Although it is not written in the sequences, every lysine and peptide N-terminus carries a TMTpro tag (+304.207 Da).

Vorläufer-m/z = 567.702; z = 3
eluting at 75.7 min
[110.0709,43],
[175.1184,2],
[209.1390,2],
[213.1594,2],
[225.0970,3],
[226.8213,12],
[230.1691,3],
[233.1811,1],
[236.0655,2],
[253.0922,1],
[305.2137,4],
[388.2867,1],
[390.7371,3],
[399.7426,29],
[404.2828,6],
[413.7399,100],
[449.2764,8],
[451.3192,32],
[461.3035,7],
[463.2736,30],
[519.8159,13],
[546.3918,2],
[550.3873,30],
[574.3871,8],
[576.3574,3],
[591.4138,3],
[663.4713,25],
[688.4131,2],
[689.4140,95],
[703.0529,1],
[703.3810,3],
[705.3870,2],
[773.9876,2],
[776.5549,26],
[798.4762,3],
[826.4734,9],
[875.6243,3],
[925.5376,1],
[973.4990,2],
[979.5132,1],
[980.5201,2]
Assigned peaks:
413.7399 → b5++
689.4140 → b4+
110.0709 → immonium H
451.3192 → y1+
550.3873 → y2+
463.2736 → b6++
776.5549 → y4+
663.4713 → y3+
519.8159 → b7++
826.4734 → b5+
574.3871 → b3+
461.3035 → b2+
404.2828 → b1+
305.2137 → cleaved tag
225.0970 → int DH-CO
576.3574 → b8++
875.6243 → y5+
798.4762 → a5+
546.3918 → a3+
213.1594 → int VL
925.5376 → b6+
253.0922 → int DH
What it could be:
1. VGLDHVLLVK - 99%
Formula: C67[13C]14H139N15[15N]4O19; Calculated monoisotopic mass: 1700.0846 Da; Neutral mass: 1700.084 Da; Stretches of unproven order: none

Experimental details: Digestion protease: trypsin. What were the spectra measured on? Orbitrap Fusion Lumos.